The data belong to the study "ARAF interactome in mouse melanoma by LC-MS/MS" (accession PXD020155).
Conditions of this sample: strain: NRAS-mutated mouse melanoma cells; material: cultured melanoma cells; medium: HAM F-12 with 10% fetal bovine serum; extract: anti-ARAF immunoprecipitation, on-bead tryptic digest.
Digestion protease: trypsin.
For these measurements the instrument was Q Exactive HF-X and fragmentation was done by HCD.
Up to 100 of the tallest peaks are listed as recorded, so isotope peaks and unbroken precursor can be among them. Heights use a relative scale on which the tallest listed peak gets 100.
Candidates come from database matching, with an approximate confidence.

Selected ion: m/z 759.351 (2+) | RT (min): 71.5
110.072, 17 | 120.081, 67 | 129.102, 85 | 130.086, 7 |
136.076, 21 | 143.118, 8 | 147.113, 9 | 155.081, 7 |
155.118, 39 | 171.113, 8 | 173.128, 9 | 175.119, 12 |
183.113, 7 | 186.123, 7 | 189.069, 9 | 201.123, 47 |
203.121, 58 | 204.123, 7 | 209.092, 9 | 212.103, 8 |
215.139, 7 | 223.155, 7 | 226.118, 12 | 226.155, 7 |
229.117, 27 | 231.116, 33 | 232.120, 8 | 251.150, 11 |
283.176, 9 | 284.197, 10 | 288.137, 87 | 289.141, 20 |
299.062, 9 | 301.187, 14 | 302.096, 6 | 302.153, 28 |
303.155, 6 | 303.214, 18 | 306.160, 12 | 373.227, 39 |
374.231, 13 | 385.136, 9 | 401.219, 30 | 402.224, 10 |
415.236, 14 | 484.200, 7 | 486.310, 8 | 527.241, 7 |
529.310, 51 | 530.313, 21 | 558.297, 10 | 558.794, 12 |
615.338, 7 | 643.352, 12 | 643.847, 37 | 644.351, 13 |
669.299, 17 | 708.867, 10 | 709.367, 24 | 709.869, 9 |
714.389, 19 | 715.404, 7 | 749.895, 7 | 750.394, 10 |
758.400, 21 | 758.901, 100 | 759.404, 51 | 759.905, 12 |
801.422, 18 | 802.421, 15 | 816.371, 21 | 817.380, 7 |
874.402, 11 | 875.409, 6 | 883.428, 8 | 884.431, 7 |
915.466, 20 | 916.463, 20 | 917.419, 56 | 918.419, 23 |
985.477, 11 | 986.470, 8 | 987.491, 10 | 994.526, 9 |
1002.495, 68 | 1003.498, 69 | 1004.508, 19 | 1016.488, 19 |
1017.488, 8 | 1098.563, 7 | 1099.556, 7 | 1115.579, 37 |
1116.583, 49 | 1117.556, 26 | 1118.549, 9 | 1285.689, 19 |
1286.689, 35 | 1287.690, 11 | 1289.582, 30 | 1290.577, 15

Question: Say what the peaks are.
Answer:
* 120.081 = imm(F)
* 175.119 = y1
* 201.123 = a2
* 229.117 = b2
* 302.096 = int(EGD)
* 306.160 = y2
* 484.200 = b5-H2O
* 669.299 = y5
* 816.371 = y6
* 817.380 = y6 isotope
* 917.419 = y7
* 918.419 = y7 isotope
* 1016.488 = y8
* 1017.488 = y8 isotope
* 1289.582 = y11
* 1290.577 = y11 isotope

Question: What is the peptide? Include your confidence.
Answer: VEGDTVTFSFEMR - 99%

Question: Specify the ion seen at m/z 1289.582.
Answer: m/z 1289.582 = y11; the last 11 residues (GDTVTFSFEMR), charge 1+.

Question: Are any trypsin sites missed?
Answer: It has none.

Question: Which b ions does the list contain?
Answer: b2.